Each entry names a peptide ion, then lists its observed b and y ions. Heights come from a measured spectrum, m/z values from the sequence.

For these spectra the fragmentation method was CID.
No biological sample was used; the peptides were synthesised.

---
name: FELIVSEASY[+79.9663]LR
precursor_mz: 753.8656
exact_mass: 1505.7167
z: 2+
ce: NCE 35
msms:
  277.118: 16  # b2+
  288.203: 8  # y2+
  390.202: 27  # b3+
  409.676: 1  # y6++
  502.726: 1  # y8++
  503.286: 22  # b4+
  531.233: 23  # y3+
  559.268: 3  # y9++
  602.355: 27  # b5+
  615.810: 10  # y10++
  618.265: 29  # y4+
  680.331: 6  # y11++
  689.387: 53  # b6+
  818.429: 25  # b7+
  889.467: 16  # b8+
  905.376: 100  # y7+
  976.499: 9  # b9+
  1004.445: 75  # y8+
  1117.529: 20  # y9+
  1219.528: 8  # b10+
  1230.613: 9  # y10+
  1332.612: 5  # b11+
  1359.656: 3  # y11+

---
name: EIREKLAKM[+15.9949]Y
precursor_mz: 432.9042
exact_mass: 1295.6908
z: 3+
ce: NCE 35
msms:
  182.081: 20  # y1+
  243.134: 3  # b2+
  321.170: 33  # y5++
  329.117: 10  # y2+
  385.232: 17  # b6++
  420.751: 100  # b7++
  457.212: 10  # y3+
  484.798: 13  # b8++
  528.249: 53  # y4+
  558.316: 50  # b9++
  641.333: 13  # y5+
  656.373: 13  # b5+

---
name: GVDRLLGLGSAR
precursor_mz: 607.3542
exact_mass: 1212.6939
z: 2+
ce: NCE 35
msms:
  175.119: 3  # y1+
  246.156: 1  # y2+
  272.124: 1  # b3+
  333.188: 2  # y3+
  390.210: 9  # y4+
  428.225: 9  # b4+
  441.264: 1  # b9++
  471.796: 100  # y9++
  503.294: 5  # y5+
  520.298: 4  # b11++
  529.309: 3  # y10++
  541.309: 4  # b5+
  560.315: 26  # y6+
  578.844: 4  # y11++
  654.393: 9  # b6+
  673.399: 18  # y7+
  711.415: 4  # b7+
  786.483: 23  # y8+
  824.499: 11  # b8+
  881.520: 5  # b9+
  968.552: 5  # b10+
  1039.589: 14  # b11+
  1057.611: 4  # y10+

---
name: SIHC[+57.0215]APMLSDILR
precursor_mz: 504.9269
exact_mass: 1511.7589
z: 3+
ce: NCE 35
msms:
  175.119: 7  # y1+
  201.123: 7  # b2+
  288.203: 13  # y2+
  302.177: 10  # y5++
  333.655: 13  # b6++
  358.719: 7  # y6++
  399.175: 37  # b7++
  401.287: 20  # y3+
  455.717: 100  # b8++
  472.765: 20  # y8++
  498.213: 20  # b4+
  499.233: 47  # b9++
  516.314: 33  # y4+
  556.747: 17  # b10++
  569.250: 13  # b5+
  588.299: 7  # y10++
  603.346: 77  # y5+
  613.289: 20  # b11++
  656.829: 3  # y11++
  669.831: 10  # b12++
  713.371: 13  # y12++
  716.430: 30  # y6+
  797.343: 27  # b7+
  910.427: 10  # b8+

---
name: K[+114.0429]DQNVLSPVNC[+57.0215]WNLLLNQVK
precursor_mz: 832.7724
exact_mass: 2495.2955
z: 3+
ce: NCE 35
msms:
  243.619: 1  # b3++
  246.181: 1  # y2+
  358.172: 4  # b2+
  374.240: 4  # y3+
  406.717: 1  # b6++
  450.233: 1  # b7++
  471.293: 6  # y8++
  486.231: 3  # b3+
  488.283: 34  # y4+
  498.759: 3  # b8++
  548.293: 4  # b9++
  564.332: 3  # y9++
  600.274: 2  # b4+
  601.367: 37  # y5+
  605.315: 1  # b10++
  644.348: 6  # y10++
  685.330: 8  # b11++
  699.342: 18  # b5+
  701.369: 15  # y11++
  714.451: 39  # y6+
  750.903: 7  # y12++
  778.370: 8  # b12++
  799.430: 100  # y13++
  812.426: 41  # b6+
  827.535: 1  # y7+
  842.946: 8  # y14++
  891.933: 12  # b14++
  899.458: 78  # b7+
  941.578: 24  # y8+
  948.475: 18  # b15++
  949.022: 6  # y16++
  996.511: 9  # b8+
  1005.017: 14  # b16++
  1006.043: 14  # y17++
  1062.039: 6  # b17++
  1070.073: 2  # y18++
  1095.579: 12  # b9+
  1126.068: 5  # b18++
  1127.657: 27  # y9+
  1175.602: 28  # b19++
  1209.622: 4  # b10+
  1287.688: 6  # y10+
  1369.653: 2  # b11+
  1401.731: 6  # y11+
  1500.799: 1  # y12+
  1597.852: 1  # y13+

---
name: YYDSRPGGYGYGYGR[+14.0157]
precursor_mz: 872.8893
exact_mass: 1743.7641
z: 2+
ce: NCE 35
msms:
  442.161: 1  # b3+
  466.241: 2  # y4+
  530.746: 3  # y10++
  629.304: 1  # y5+
  640.273: 1  # b11++
  652.313: 100  # y12++
  685.294: 7  # b5+
  686.326: 3  # y6+
  709.826: 3  # y13++
  750.315: 2  # b13++
  778.826: 2  # b14++
  791.358: 1  # y14++
  839.368: 2  # b7+
  849.389: 1  # y7+
  963.432: 1  # y9+
  1059.453: 1  # b9+
  1060.485: 27  # y10+
  1116.474: 1  # b10+
  1279.538: 1  # b11+
  1336.559: 1  # b12+
  1556.644: 1  # b14+

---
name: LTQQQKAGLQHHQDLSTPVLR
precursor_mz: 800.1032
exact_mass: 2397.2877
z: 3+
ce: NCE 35
msms:
  343.198: 1  # b3+
  364.208: 1  # b6++
  387.271: 2  # y3+
  399.727: 2  # b7++
  428.238: 1  # b8++
  471.256: 6  # b4+
  484.324: 20  # y4+
  514.790: 3  # y9++
  548.809: 3  # b10++
  583.320: 53  # y10++
  585.372: 10  # y5+
  599.315: 13  # b5+
  617.339: 11  # b11++
  651.849: 14  # y11++
  672.404: 32  # y6+
  685.868: 23  # b12++
  715.879: 9  # y12++
  727.410: 9  # b6+
  749.897: 29  # b13++
  772.421: 16  # y13++
  785.488: 58  # y7+
  807.411: 6  # b14++
  836.450: 41  # y15++
  855.468: 7  # b8+
  863.953: 16  # b15++
  900.515: 100  # y8+
  907.469: 3  # b16++
  957.993: 11  # b17++
  964.527: 19  # y17++
  968.552: 8  # b9+
  1006.519: 1  # b18++
  1028.573: 69  # y9+
  1056.053: 9  # b19++
  1092.585: 6  # y19++
  1096.611: 12  # b10+
  1112.595: 17  # b20++
  1143.109: 2  # y20++
  1165.632: 22  # y10+
  1233.670: 22  # b11+
  1302.691: 5  # y11+
  1370.729: 1  # b12+

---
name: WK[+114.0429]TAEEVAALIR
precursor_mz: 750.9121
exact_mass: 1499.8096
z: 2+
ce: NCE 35
msms:
  288.203: 5  # y2+
  401.287: 8  # y3+
  429.224: 24  # b2+
  430.201: 3  # b6++
  472.324: 12  # y4+
  486.280: 1  # y9++
  530.272: 12  # b3+
  536.803: 2  # y10++
  543.361: 16  # y5+
  550.772: 2  # b9++
  601.309: 5  # b4+
  642.430: 12  # y6+
  657.872: 10  # y11++
  663.856: 1  # b11++
  730.352: 4  # b5+
  771.472: 13  # y7+
  859.394: 27  # b6+
  900.515: 15  # y8+
  958.463: 6  # b7+
  971.552: 26  # y9+
  1029.500: 5  # b8+
  1072.600: 100  # y10+
  1100.537: 5  # b9+
  1213.621: 4  # b10+
  1314.738: 1  # y11+
  1326.705: 5  # b11+

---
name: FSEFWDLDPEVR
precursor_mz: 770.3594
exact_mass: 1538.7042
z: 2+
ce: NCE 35
msms:
  235.108: 1  # b2+
  274.187: 12  # y2+
  364.150: 5  # b3+
  403.230: 4  # y3+
  500.283: 100  # y4+
  511.219: 14  # b4+
  515.254: 3  # y8++
  615.310: 62  # y5+
  653.309: 6  # y10++
  696.825: 5  # y11++
  697.298: 32  # b5+
  728.394: 31  # y6+
  812.325: 15  # b6+
  843.421: 67  # y7+
  925.409: 28  # b7+
  1029.500: 59  # y8+
  1040.436: 52  # b8+
  1176.568: 23  # y9+
  1266.531: 3  # b10+
  1305.611: 2  # y10+
  1365.600: 10  # b11+

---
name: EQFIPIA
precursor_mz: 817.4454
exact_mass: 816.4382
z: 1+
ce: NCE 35
msms:
  258.108: 6  # b2+
  300.192: 37  # y3+
  405.177: 22  # b3+
  413.276: 3  # y4+
  518.261: 100  # b4+
  560.344: 3  # y5+
  615.314: 8  # b5+
  728.398: 33  # b6+

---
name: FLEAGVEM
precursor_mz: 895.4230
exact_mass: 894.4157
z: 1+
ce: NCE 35
msms:
  261.160: 3  # b2+
  279.101: 2  # y2+
  390.202: 6  # b3+
  435.191: 2  # y4+
  461.239: 10  # b4+
  506.228: 18  # y5+
  518.261: 12  # b5+
  617.329: 100  # b6+
  635.271: 15  # y6+
  746.372: 74  # b7+
  748.355: 2  # y7+

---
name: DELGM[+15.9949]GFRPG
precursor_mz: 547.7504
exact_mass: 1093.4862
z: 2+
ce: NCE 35
msms:
  173.092: 25  # y2+
  245.077: 37  # b2+
  329.193: 87  # y3+
  340.663: 5  # y6++
  358.161: 16  # b3+
  369.174: 3  # y7++
  415.182: 10  # b4+
  425.716: 86  # y8++
  461.708: 18  # b8++
  476.262: 11  # y4+
  490.237: 7  # y9++
  510.234: 6  # b9++
  533.283: 40  # y5+
  562.218: 16  # b5+
  619.239: 8  # b6+
  680.318: 18  # y6+
  737.340: 84  # y7+
  766.308: 51  # b7+
  850.424: 29  # y8+
  922.409: 100  # b8+

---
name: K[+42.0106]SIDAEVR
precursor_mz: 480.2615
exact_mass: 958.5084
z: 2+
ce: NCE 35
msms:
  175.119: 7  # y1+
  258.145: 33  # b2+
  274.187: 45  # y2+
  343.671: 3  # b6++
  371.229: 25  # b3+
  403.230: 15  # y3+
  474.267: 29  # y4+
  486.256: 7  # b4+
  557.293: 3  # b5+
  589.294: 70  # y5+
  686.336: 9  # b6+
  702.378: 100  # y6+
  785.404: 3  # b7+
  789.410: 28  # y7+

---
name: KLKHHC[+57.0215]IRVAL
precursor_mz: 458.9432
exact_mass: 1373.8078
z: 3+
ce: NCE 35
msms:
  242.186: 7  # b2+
  322.703: 6  # b5++
  366.215: 4  # y6++
  370.281: 5  # b3+
  402.719: 9  # b6++
  434.745: 100  # y7++
  503.274: 30  # y8++
  507.340: 7  # b4+
  537.311: 1  # b8++
  567.322: 26  # y9++
  571.393: 18  # y5+
  586.845: 1  # b9++
  622.364: 13  # b10++
  623.864: 72  # y10++
  644.399: 2  # b5+
  731.423: 28  # y6+
  868.482: 9  # y7+
  1005.541: 2  # y8+